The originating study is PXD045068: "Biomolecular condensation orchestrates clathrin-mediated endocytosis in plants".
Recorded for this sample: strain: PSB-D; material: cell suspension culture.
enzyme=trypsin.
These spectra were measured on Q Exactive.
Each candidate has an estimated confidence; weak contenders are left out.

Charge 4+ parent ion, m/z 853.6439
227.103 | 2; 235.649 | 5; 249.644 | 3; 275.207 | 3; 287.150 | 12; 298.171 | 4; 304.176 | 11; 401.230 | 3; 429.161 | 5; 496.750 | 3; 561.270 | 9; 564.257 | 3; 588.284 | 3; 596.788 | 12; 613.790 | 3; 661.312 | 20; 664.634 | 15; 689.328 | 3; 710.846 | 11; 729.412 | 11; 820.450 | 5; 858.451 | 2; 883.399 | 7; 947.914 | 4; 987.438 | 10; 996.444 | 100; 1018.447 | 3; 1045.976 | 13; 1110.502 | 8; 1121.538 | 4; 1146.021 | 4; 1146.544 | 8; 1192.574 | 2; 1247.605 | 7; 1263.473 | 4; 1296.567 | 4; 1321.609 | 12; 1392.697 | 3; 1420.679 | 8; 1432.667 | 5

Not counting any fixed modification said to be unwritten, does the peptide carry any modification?
No, none to report.

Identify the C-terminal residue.
Lysine (K).

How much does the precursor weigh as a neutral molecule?
Computed: 3410.546 Da. Method: (m/z − 1.00728) × 4.

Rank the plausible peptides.
FRPPPPQGDEAEVPESDMGQTSSNEPEVEKK
Est. probability: 0.99

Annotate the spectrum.
275.207 = y2, 729.412 = y6, 858.451 = y7, 1247.605 = y11, 883.399 = y16++, 947.914 = y17++, 996.444 = y18++, 664.634 = y18+++, 1045.976 = y19++, 1110.502 = y20++, 1146.021 = y21++, 1296.567 = y24++, 304.176 = b2, 401.230 = b3, 249.644 = b4++, 298.171 = b5++, 820.450 = b7, 496.750 = b9++, 1121.538 = b10, 561.270 = b10++, 1192.574 = b11, 596.788 = b11++, 1321.609 = b12, 661.312 = b12++, 1420.679 = b13, 710.846 = b13++, 987.438 = y18-H2O++, 287.150 = b2-NH3, 588.284 = b11-NH3++, 1392.697 = a13, 227.103 = internal PE, 429.161 = internal PESD

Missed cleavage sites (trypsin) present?
Yes, 1; the enzyme did not cut after K30.